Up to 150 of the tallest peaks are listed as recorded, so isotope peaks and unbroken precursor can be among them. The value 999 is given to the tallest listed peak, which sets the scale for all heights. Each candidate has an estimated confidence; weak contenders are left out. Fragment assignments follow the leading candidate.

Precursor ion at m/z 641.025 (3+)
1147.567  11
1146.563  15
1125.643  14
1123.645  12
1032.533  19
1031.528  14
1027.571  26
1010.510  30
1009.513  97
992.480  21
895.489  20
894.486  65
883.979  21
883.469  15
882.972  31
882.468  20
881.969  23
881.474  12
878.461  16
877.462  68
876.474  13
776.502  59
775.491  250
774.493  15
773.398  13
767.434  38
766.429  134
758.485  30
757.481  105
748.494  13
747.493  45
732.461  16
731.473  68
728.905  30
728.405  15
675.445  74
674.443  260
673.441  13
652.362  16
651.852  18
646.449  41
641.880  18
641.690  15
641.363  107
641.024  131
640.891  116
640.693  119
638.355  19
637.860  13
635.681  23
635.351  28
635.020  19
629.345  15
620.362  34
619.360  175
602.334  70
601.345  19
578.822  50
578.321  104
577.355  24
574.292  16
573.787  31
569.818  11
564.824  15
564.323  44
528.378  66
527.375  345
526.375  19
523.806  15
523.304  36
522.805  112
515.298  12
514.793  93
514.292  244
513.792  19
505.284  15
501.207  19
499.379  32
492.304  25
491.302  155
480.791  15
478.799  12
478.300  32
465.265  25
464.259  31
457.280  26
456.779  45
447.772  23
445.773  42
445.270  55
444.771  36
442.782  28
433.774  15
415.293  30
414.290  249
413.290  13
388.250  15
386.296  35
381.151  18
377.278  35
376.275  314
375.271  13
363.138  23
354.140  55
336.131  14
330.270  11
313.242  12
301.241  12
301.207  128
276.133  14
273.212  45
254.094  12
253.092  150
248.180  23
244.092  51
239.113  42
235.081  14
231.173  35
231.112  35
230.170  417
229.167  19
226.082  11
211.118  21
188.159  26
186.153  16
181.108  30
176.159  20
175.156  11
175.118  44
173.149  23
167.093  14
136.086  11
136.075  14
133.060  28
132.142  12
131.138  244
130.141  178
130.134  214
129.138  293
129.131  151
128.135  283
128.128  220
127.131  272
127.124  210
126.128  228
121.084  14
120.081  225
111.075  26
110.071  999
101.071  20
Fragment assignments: 376.275 (y1); 491.302 (y2); 619.360 (y3); 766.429 (y4); 894.486 (y5); 1009.513 (y6); 1146.563 (y7); 573.787 (y7^2); 301.207 (b1); 414.290 (b2); 527.375 (b3); 674.443 (b4); 775.491 (b5); 456.779 (b6^2); 1027.571 (b7); 514.292 (b7^2); 578.321 (b8^2); 651.852 (b9^2); 773.398 (b11^2); 601.345 (y3-H2O); 602.334 (y3-NH3); 876.474 (y5-H2O); 877.462 (y5-NH3); 992.480 (y6-NH3); 757.481 (b5-H2O); 447.772 (b6-H2O^2); 505.284 (b7-H2O^2); 273.212 (a1); 386.296 (a2); 499.379 (a3); 646.449 (a4); 747.493 (a5); 635.020 (p-H2O^3); 635.351 (p-NH3^3); 641.024 (p^3); 211.118 (internal TH-CO); 239.113 (internal TH); 244.092 (internal DQ); 253.092 (internal HD); 276.133 (internal QF); 336.131 (internal THD-H2O); 354.140 (internal THD); 381.151 (internal HDQ); 501.207 (internal FTHD); 101.071 (Q immonium); 110.071 (H immonium); 120.081 (F immonium); 230.170 (cleaved tag); 126.128 (tag reporter); 127.124 (tag reporter); 127.131 (tag reporter); 128.128 (tag reporter); 128.135 (tag reporter); 129.131 (tag reporter); 129.138 (tag reporter); 130.134 (tag reporter); 130.141 (tag reporter); 131.138 (tag reporter); 111.075 (H immonium+i); 121.084 (F immonium+i); 132.142 (tag reporter+i); 231.173 (cleaved tag+i); 254.094 (internal HD+i); 377.278 (y1+i); 415.293 (b2+i); 457.280 (b6^2+i); 492.304 (y2+i); 514.793 (b7^2+i); 515.298 (b7^2+2i); 528.378 (b3+i); 574.292 (y7^2+i); 578.822 (b8^2+i); 620.362 (y3+i); 635.681 (p-NH3^3+i); 641.363 (p^3+i); 675.445 (b4+i); 748.494 (a5+i); 758.485 (b5-H2O+i); 767.434 (y4+i); 878.461 (y5-NH3+i); 895.489 (y5+i); 1010.510 (y6+i); 1147.567 (y7+i)
Call: (+229.16)-ALLFTHDQFQDK(+229.16) (0.99)
Modifications: a TMT 6/10/11-plex tag on the N-terminus and a TMT 6/10/11-plex tag on K12
Theoretical neutral mass: 1920.0511 Da
Share of listed intensity explained: 83%
Bond coverage: 11 of 11

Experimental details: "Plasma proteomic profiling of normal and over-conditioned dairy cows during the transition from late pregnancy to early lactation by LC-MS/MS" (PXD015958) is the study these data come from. Sample from Bos taurus. Sample details: strain: Holstein; material: blood plasma. Peptides were produced with trypsin as the protease. Data acquired on Q Exactive Plus.